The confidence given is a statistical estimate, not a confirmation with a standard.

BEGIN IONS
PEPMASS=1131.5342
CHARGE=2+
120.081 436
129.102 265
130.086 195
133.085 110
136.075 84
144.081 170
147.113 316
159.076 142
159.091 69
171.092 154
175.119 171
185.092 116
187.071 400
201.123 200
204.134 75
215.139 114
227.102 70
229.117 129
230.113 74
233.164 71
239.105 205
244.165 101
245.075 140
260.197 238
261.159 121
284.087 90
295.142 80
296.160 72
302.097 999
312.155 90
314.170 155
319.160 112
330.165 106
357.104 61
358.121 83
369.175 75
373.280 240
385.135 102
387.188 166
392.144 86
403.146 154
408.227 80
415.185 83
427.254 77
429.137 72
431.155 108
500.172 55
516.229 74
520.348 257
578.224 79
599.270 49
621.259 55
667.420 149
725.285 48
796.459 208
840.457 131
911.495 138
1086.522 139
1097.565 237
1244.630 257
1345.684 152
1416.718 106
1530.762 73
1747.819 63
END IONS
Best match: GEDLTTDNATFWDEFFLLK - high, 99%
Formula: C105H148N22O34
Backbone bonds with an ion: 16 of 18
Peaks accounted for:
mz,ion
147.11,y1
260.20,y2
373.28,y3
520.35,y4
667.42,y5
796.46,y6
911.50,y7
1097.57,y8
1244.63,y9
1345.68,y10
1416.72,y11
1530.76,y12
187.07,b2
302.10,b3
415.19,b4
516.23,b5
129.10,y1-H2O
130.09,y1-NH3
284.09,b3-H2O
599.27,b6-H2O
159.08,a2
387.19,a4
201.12,internal DL-CO
215.14,internal LT
229.12,internal DL
233.16,internal FL-CO
245.08,internal ED
261.16,internal FL
295.14,internal FF
312.16,internal DLT-H2O
330.17,internal DLT
392.14,internal DEF
408.23,internal FFL
431.16,internal WDE
578.22,internal FWDE
120.08,immonium F
159.09,immonium W

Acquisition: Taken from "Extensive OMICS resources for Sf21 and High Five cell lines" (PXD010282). Species listed for the study: Spodoptera frugiperda and Trichoplusia ni. The enzyme used for digestion was trypsin. Fragment m/z values are singly charged equivalents where a charge could be assigned, and as recorded otherwise.